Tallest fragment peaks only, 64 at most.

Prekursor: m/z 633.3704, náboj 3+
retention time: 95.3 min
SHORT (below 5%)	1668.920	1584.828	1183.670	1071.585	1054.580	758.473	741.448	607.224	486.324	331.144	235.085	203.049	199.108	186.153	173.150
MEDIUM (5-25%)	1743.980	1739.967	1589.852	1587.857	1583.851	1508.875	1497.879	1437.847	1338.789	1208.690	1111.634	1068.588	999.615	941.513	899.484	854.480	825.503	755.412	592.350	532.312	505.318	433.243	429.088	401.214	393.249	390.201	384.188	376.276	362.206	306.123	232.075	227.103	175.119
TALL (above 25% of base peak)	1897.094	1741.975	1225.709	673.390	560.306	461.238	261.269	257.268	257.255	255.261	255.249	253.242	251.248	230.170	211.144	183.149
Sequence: (+229.16)-C(+57.02)AVLPEIQK(+229.16)PER
Estimated confidence: 99%
Molecular formula: C78[13C]8H146N20[15N]2O23S
Precursor mass error: +1.7 ppm
Intensity explained: 35%
Backbone bonds with an ion: 8 of 11
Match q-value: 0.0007
Ion assignments: y8 (1225.709), cleaved tag (230.170), b3 (560.306), b4 (673.390), b2 (461.238), y9 (1338.789), b1 (390.201), y1 (175.119), y3 (401.214), y6 (999.615), b6 (899.484), a3 (532.312), a1 (362.206), a2 (433.243), int(PEIQK(+229.16)) (825.503), y3-NH3 (384.188), y8-NH3 (1208.690), y7-NH3 (1111.634), b9 (1497.879), y4 (758.473), y4-NH3 (741.448)

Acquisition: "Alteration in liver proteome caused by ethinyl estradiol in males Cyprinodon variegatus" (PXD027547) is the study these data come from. The sample was sourced from Cyprinodon variegatus. Recorded for this sample: run type: fraction series; material: liver; sex: male; TMT mix: 5 ethinyl estradiol 100 ng/L pools and 5 solvent control (DMSO) pools; time: 7 days exposure. The enzyme used for digestion was trypsin. Data were collected on LTQ Orbitrap Elite.